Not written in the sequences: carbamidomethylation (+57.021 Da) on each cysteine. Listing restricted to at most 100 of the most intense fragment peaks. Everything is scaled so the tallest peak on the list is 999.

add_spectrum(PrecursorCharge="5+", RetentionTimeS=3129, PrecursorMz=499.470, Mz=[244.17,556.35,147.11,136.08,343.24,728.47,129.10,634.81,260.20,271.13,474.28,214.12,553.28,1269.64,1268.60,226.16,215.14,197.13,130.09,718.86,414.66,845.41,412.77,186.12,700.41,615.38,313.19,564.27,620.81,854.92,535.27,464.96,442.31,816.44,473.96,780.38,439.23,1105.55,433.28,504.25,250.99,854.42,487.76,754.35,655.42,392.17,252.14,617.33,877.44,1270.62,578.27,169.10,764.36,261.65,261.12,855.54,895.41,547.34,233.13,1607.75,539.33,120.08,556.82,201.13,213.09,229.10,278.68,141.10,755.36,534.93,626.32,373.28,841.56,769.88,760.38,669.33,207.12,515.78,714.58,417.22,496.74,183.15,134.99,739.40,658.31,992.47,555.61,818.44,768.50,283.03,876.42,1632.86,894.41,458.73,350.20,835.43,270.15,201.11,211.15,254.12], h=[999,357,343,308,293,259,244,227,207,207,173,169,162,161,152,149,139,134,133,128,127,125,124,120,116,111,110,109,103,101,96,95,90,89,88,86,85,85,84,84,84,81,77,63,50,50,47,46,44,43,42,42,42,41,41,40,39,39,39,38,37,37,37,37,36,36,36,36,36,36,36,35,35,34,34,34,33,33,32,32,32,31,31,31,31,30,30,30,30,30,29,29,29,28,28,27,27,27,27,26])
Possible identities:
1. LPDYKPYPMYPATTSLVNVVPK | 99%
Modified residues: none | Cleavages seen: 15 of 21 | From protein: Cyclin-dependent kinase 5 (CDK5, Q00535) | Location: 233-254 | Species: Homo sapiens | Observed mass: 2492.314 Da
Fragment annotation: 147.11 is y1 +K | 244.17 is y2 +P | 343.24 is y3 +V | 442.31 is y4 +V | 556.35 is y5 +N | 278.68 is y5²⁺ | 655.42 is y6 +V | 768.50 is y7 +L | 855.54 is y8 +S | 211.15 is b2 +LP | 617.33 is b5 +DYK | 439.23 is b7²⁺ +PY | 487.76 is b8²⁺ +P | 1105.55 is b9 +M | 634.81 is b10²⁺ +Y | 718.86 is b12²⁺ +PA | 129.10 is y1-H2O | 130.09 is y1-NH3 | 226.16 is y2-H2O | 760.38 is b13-H2O²⁺ | 854.42 is b15-H2O²⁺ | 183.15 is a2 | 141.10 is PA-CO internal | 169.10 is PA internal | 186.12 is VN-CO internal | 197.13 is VP internal | 201.11 is PM-CO internal | 201.13 is SL internal | 213.09 is PD internal | 214.12 is VN internal | 229.10 is PM internal | 233.13 is PY-CO internal | 252.14 is PAT-H2O internal | 261.12 is PY internal | 270.15 is PAT internal | 313.19 is VNV internal | 392.17 is YPM internal | 504.25 is PDYK internal | 764.36 is PDYKPY internal | 136.08 is imm. Y | 854.92 is b15-H2O²⁺+i

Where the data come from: The material is from Homo sapiens. Cleavage enzyme: trypsin. The method of fragmentation was HCD.